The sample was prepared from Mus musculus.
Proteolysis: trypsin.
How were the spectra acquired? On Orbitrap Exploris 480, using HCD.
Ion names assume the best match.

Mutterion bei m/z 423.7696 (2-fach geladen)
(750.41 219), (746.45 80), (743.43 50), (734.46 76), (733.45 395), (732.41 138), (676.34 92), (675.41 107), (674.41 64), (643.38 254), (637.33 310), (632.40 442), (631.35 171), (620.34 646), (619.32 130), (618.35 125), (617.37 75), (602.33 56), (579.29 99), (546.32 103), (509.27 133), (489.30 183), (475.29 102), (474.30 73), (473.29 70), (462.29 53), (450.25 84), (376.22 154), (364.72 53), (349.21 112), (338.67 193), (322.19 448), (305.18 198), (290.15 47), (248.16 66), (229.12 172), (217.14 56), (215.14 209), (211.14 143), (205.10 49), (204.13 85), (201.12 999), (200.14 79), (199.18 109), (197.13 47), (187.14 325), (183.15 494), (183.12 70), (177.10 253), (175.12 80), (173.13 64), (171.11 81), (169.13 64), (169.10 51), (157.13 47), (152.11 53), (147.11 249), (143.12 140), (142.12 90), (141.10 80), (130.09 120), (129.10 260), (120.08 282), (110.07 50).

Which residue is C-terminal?
K = lysine.

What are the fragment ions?
129.10 -> y1-H2O; 130.09 -> y1-NH3; 147.11 -> y1; 187.14 -> a2; 197.13 -> b2-H2O; 215.14 -> b2; 248.16 -> y2; 349.21 -> y3; 462.29 -> y4; 632.40 -> y6; 733.45 -> y7

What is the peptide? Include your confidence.
1. LTGLITTK (prob. 0.99)

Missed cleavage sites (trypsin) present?
Count: 0.

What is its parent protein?
FAT atypical cadherin 1 (Fat1, A0A1L1SQU7), residues 2676 to 2683.

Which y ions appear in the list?
y1, y2, y3, y4, y6 and y7.